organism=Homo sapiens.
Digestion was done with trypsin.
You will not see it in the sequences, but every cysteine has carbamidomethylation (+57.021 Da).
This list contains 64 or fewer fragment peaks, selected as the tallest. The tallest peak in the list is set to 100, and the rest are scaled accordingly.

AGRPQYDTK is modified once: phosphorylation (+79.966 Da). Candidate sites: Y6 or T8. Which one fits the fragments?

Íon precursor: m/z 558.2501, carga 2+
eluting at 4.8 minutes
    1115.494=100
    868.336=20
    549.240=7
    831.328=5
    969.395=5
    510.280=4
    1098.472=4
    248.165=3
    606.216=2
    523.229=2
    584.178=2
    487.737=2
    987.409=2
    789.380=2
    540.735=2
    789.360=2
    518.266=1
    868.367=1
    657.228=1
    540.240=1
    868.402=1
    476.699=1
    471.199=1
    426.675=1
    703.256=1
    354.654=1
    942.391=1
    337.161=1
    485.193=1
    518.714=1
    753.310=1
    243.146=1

AGRPQY(+79.97)DTK, with Y6 as the site. What is seen for y2 at 248.165, b6 at 753.310 and b7 at 868.336 fits Y6 and does not fit T8.

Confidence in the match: 99%
Fragment matches: 248.165 y2; 606.216 y4; 831.328 y6; 510.280 b5; 753.310 b6; 868.336 b7; 969.395 b8; 485.193 b8++; 549.240 precursor-H2O++; 1115.494 precursor; 584.178 internal PQY(+79.97)D